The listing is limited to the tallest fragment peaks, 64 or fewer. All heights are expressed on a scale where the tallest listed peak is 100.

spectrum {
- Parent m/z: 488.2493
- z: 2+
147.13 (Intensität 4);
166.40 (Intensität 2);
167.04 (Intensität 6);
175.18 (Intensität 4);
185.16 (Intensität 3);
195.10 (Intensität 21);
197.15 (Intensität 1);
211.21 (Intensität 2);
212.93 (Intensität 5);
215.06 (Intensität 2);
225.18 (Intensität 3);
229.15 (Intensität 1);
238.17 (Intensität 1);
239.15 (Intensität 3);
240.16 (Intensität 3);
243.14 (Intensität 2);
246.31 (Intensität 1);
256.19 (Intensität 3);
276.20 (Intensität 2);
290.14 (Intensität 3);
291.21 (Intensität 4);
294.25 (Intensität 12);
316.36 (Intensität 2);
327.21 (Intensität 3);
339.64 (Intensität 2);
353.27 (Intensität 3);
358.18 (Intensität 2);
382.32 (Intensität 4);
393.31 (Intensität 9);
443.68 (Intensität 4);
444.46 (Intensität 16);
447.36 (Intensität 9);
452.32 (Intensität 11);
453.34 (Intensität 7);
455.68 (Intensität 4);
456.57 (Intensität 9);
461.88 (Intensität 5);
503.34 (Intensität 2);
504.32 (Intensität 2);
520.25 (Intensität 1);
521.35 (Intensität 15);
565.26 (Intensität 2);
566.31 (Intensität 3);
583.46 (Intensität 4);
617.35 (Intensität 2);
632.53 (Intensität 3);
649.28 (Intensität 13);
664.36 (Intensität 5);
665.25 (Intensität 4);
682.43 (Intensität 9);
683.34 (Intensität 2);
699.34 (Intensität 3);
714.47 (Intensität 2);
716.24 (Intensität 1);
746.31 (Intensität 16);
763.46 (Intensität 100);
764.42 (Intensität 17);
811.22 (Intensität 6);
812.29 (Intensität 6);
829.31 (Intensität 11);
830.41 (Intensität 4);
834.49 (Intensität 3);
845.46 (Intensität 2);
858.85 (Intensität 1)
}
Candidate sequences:
- (ac)-VANQQVM(ox)K (prob. 80%)
Measured neutral mass: 974.484 Da
Matched peaks: 147.13 = y1 | 185.16 = a2 | 195.10 = b2-H2O | 294.25 = y2 | 327.21 = b3 | 382.32 = y6²⁺ | 393.31 = y3 | 504.32 = y4-NH3 | 521.35 = y4 | 566.31 = b5-NH3 | 583.46 = b5 | 649.28 = y5 | 664.36 = b6-H2O | 682.43 = b6 | 683.34 = b6 M+1 | 763.46 = y6 | 764.42 = y6 M+1 | 829.31 = b7 | 830.41 = b7 M+1 | 834.49 = y7

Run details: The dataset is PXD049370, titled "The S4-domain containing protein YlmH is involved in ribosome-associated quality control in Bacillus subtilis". This sample is of Bacillus subtilis subsp. subtilis str. 168 origin. Proteins were cut into peptides with trypsin. Which instrument? Q Exactive Plus. Low-resolution MS/MS; allow 0.5 m/z on fragment masses.